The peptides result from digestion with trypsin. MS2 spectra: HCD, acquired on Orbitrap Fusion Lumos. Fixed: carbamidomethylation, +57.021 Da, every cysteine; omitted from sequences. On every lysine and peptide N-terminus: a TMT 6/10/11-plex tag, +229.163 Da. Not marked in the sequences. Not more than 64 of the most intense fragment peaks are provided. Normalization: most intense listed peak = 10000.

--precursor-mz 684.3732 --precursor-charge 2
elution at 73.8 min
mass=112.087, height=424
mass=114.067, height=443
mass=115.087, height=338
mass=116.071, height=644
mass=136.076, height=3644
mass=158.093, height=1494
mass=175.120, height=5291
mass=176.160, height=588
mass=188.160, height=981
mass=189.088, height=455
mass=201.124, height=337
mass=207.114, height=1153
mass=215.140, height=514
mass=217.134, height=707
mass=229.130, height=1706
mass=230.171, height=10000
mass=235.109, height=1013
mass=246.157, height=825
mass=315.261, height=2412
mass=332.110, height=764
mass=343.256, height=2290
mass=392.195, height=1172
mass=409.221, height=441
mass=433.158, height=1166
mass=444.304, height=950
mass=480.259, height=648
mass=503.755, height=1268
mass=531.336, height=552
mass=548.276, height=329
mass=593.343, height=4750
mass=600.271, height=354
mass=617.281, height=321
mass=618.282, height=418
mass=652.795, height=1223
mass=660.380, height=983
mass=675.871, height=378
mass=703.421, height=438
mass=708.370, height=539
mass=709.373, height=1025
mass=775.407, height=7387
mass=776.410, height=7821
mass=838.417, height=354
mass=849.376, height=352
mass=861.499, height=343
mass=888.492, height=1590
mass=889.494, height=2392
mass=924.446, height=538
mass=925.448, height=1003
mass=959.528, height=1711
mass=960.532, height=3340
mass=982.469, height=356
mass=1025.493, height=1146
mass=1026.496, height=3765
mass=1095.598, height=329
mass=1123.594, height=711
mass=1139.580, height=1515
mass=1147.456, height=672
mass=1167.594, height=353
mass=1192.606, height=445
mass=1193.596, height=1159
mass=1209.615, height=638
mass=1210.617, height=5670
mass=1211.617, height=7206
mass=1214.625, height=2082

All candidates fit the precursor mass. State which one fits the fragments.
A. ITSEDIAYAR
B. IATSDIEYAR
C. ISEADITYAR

Answer: A

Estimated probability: 99%
Assignments:
112.087  imm R-NH3
136.076  imm Y
158.093  y1-NH3
175.120  y1
229.130  y2-NH3
230.171  cleaved tag
246.157  y2
315.261  a1
332.110  SED internal
343.256  b1
392.195  y3-NH3
409.221  y3
433.158  TSED internal
444.304  b2
480.259  y4
531.336  b3
593.343  y5
660.380  b4
708.370  y6
775.407  b5
888.492  b6
924.446  y8
959.528  b7
1025.493  y9